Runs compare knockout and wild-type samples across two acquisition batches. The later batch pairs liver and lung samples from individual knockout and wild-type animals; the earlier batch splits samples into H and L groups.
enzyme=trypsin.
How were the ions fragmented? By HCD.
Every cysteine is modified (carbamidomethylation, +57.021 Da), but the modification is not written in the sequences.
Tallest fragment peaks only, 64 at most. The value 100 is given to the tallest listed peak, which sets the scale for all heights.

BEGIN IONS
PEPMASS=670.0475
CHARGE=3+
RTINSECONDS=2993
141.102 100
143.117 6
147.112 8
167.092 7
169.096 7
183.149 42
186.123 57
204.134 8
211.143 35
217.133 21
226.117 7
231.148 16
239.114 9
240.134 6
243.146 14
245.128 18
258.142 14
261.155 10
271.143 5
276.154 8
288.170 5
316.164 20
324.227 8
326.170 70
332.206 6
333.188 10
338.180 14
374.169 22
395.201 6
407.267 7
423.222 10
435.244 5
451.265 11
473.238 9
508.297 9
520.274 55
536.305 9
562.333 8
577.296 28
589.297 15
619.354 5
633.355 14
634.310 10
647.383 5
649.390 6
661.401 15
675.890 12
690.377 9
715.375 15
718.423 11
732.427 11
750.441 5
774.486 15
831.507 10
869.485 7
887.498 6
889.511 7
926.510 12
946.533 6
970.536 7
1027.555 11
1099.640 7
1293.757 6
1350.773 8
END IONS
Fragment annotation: 147.112 (y1 +K), 276.154 (y2 +E), 423.222 (y3 +F), 520.274 (y4 +P), 633.355 (y5 +L), 732.427 (y6 +V), 869.485 (y7 +H), 435.244 (y7²⁺), 970.536 (y8 +T), 1293.757 (y11 +PLI), 647.383 (y11²⁺), 715.375 (b5), 258.142 (y2-H2O)
Leading candidate: K(glut)FPLDPLITHVLPFEK - good, 90%
PTMs: glutarylation on K1; Formula: C98H150N20O25; Error: +6.3 ppm; Explained intensity: 17%; Bond coverage: 9 of 15; Order not shown by the fragments: K1-D5, P6-I8